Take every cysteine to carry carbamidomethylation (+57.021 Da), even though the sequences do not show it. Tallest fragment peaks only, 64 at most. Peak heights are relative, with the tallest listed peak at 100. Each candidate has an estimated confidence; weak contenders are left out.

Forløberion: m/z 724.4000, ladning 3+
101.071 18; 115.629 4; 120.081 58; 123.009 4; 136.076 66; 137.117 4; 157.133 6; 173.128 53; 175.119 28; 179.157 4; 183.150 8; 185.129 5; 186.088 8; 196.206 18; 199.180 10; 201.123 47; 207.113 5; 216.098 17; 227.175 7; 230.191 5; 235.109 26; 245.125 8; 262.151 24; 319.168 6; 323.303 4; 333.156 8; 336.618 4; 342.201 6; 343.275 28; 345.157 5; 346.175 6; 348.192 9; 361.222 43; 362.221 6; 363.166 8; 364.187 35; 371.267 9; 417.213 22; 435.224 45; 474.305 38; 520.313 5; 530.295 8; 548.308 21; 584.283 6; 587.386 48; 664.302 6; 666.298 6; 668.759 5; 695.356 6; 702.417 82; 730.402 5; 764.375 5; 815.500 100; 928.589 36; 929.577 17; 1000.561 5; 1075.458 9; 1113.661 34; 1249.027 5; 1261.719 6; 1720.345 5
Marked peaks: 175.12 (y(1)) | 262.15 (y(2)) | 361.22 (y(3)) | 474.31 (y(4)) | 587.39 (y(5)) | 702.42 (y(6)) | 815.50 (y(7)) | 928.59 (y(8)) | 1113.66 (y(10)) | 201.12 (b(2)) | 364.19 (b(3)) | 435.22 (b(4)) | 548.31 (b(5)) | 245.13 (y(2)-NH3) | 520.31 (y(9)-NH3++) | 346.18 (b(3)-H2O) | 417.21 (b(4)-H2O) | 530.30 (b(5)-H2O) | 173.13 (a(2)) | 157.13 (internal AI-CO) | 185.13 (internal AI) | 186.09 (internal GQ) | 199.18 (internal IL-CO) | 207.11 (internal YA-CO) | 216.10 (internal SQ) | 227.18 (internal IL) | 235.11 (internal YA) | 333.16 (internal QFG) | 342.20 (internal ILD) | 345.16 (internal FSQ-H2O) | 348.19 (internal LYA) | 363.17 (internal FSQ) | 101.07 (Q immonium) | 120.08 (F immonium) | 136.08 (Y immonium)
Putative peptide: SLYAIFSQFGQILDILVSR at M+1 (confidence 0.80); or SLYAIFSQ(deam)FGQILDILVSR (confidence 0.10)
Source protein: U1 small nuclear ribonucleoprotein A (SNRPA, P09012) | Protein positions: 29-47 | Protein's organism: Homo sapiens | Observed mass: 2170.178 Da (M+1 peak)

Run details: Organism(s): Homo sapiens. Experimental condition: material: prostate tissue, FFPE radical prostatectomy; method: Super-SILAC spike-in standard, Q Exactive; extract: whole cell protein extract, FASP digest, SAX fractionation. Proteins were subjected to digestion with trypsin. Method used for fragmentation: HCD.